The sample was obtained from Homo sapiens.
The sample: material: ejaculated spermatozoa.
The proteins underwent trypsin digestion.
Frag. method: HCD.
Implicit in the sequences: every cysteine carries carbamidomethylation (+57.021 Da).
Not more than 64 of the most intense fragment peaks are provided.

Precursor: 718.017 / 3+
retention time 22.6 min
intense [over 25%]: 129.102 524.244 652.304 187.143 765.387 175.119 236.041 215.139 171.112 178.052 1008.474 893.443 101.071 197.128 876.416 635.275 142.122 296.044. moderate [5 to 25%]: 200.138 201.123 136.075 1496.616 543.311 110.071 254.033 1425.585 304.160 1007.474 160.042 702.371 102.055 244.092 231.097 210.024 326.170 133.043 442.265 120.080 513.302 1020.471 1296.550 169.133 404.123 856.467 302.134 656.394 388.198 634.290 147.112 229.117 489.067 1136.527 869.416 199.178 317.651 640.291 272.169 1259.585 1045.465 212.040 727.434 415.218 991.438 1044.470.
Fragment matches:
mz,ion
175.119,y1 +R
304.160,y2 +E
524.244,y4 +GY
652.304,y5 +Q
765.387,y6 +L
893.443,y7 +Q
1008.474,y8 +D
1136.527,y9 +Q
1296.550,y10 +C
1425.585,y11 +E
1496.616,y12 +A
869.416,y14²⁺ +KL
215.139,b2 +IT
415.218,b4 +EA
543.311,b5 +K
656.394,b6 +L
727.434,b7 +A
856.467,b8 +E
1259.585,b11 +CQD
634.290,y5-H2O
635.275,y5-NH3
317.651,y5-H2O²⁺
876.416,y7-NH3
991.438,y8-NH3
197.128,b2-H2O
326.170,b3-H2O
187.143,a2
200.138,internal AK
231.097,internal TE
244.092,internal QD
302.134,internal TEA
404.123,internal CQD
442.265,internal EAKL
101.071,imm Q
102.055,imm E
133.043,imm C(cam)
136.075,imm Y
Suggested sequence: ITEAKLAECQDQLQGYER [0.99]
Modifications: only the fixed ones; Backbone bonds with an ion: 14 of 17